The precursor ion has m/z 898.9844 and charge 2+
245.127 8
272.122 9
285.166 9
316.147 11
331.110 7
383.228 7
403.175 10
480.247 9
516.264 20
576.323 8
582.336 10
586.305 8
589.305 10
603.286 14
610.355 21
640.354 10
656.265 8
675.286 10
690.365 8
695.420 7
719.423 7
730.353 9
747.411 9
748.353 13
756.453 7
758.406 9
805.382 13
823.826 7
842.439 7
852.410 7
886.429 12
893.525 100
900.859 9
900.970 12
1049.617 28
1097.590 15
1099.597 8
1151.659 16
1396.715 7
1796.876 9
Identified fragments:
582.336: y5
695.420: y6
893.525: y8
1049.617: y10
1396.715: y13
842.439: y16^2+
516.264: b5
748.353: b7
805.382: b8
690.365: y13-NH3^2+
383.228: b4-H2O
730.353: b7-H2O
886.429: b9-H2O
610.355: PTLANL internal
Proposed peptide: LSTVDMTGVPTLANLHK [99%]
Mods: none
Molecular formula: C78H133N21O25S
Calculated monoisotopic mass: 1795.9502 Da
Precursor mass error: +2.2 ppm
Explained intensity: 52%
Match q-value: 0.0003
Protein match: Phosphatidylglycerophosphatase and protein-tyrosine phosphatase 1 (Ptpmt1, Q66GT5)
Organism: Mus musculus
Observed mass: 1795.954 Da

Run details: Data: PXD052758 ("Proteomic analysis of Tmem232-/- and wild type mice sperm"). Species: Mus musculus. Sperm lysed in 8 M urea with protease inhibitors, sonicated, BCA-quantified, trypsin-digested, TMT-labelled; UPLC coupled to timsTOF Pro; MaxQuant search against UniProt mouse. Peptides were generated by digestion with trypsin. Tandem mass spectra were obtained on timsTOF Pro. The peak lists were processed by MaxQuant, which moves fragments of known charge to their 1+ m/z.